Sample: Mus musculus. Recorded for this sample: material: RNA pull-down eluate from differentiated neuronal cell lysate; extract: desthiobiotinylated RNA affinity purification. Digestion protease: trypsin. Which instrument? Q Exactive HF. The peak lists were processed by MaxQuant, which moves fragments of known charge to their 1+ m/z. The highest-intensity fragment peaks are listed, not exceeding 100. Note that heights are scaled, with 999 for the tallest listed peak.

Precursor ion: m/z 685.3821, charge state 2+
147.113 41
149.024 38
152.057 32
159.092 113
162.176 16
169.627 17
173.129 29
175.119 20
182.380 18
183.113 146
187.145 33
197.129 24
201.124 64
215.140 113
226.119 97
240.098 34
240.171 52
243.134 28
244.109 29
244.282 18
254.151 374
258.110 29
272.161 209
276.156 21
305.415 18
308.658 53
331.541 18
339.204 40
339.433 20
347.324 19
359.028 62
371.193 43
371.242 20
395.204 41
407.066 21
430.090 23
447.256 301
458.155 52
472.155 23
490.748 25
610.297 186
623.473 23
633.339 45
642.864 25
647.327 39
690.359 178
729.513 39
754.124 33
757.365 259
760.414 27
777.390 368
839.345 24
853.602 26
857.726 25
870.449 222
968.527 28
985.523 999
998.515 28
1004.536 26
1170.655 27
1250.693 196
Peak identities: 147.113 is y1, 173.129 is a2, 183.113 is b2-H2O, 201.124 is b2, 215.140 is int. IE-CO, 226.119 is int. PQ, 243.134 is int. IE, 254.151 is b3-H2O, 272.161 is b3, 276.156 is y2, 339.204 is int. LPQ, 647.327 is y5, 760.414 is y6, 985.523 is y8
Candidates, best first:
#1 LSALPQIIEEEK | confident
Mods: none
Calculated mass: 1368.7500 Da
Precursor error: -0.3 ppm
Source protein: DNA replication ATP-dependent helicase/nuclease DNA2 (Dna2, Q6ZQJ5)
Location: 381-392
Order not shown by the fragments: L1-S2, P5-Q6, I8-E10